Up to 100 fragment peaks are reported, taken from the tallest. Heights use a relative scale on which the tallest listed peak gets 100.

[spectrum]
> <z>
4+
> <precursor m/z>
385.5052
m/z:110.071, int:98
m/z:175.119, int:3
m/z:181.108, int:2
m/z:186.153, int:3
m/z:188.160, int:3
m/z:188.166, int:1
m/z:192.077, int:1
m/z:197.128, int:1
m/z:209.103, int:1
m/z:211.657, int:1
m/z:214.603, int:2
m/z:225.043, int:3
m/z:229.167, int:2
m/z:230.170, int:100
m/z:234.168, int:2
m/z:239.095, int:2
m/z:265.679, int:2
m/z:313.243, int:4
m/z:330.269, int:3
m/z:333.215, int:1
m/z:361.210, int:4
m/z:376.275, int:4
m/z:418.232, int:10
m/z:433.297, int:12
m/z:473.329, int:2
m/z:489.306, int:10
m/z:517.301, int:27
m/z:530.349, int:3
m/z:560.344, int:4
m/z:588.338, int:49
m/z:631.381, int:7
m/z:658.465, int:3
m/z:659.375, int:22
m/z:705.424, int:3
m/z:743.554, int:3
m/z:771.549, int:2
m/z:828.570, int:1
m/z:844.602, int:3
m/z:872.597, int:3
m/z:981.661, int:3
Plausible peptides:
1. [+229.1629]-AK[+229.1629]LTHPGK[+229.1629]: 0.99
Modifications: a TMT 6/10/11-plex tag on the N-terminus, a TMT 6/10/11-plex tag on K2 and a TMT 6/10/11-plex tag on K8; Theoretical neutral mass: 1537.9913 Da; Precursor error: +0.3 ppm; Intensity explained: 57%; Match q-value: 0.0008; From protein: Tricarboxylate transport protein, mitochondrial (SLC25A1, P53007); Observed mass: 1537.992 Da; Stretches of unproven order: A1-K2
Fragment annotation: 376.275 is y1, 433.297 is y2, 530.349 is y3, 265.679 is y3²⁺, 658.465 is b2, 771.549 is b3, 872.597 is b4, 743.554 is a3, 844.602 is a4, 110.071 is imm H, 230.170 is intact tag

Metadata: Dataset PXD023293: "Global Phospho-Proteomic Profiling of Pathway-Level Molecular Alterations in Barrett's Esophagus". Derived from Homo sapiens. Recorded for this sample: material: esophageal biopsy; multiplexed: Barrett's esophagus, paired adjacent normal and non-Barrett's control biopsies. For digestion, trypsin was used. The instrument used was Q Exactive HF-X. The peak lists were processed by MaxQuant, which moves fragments of known charge to their 1+ m/z.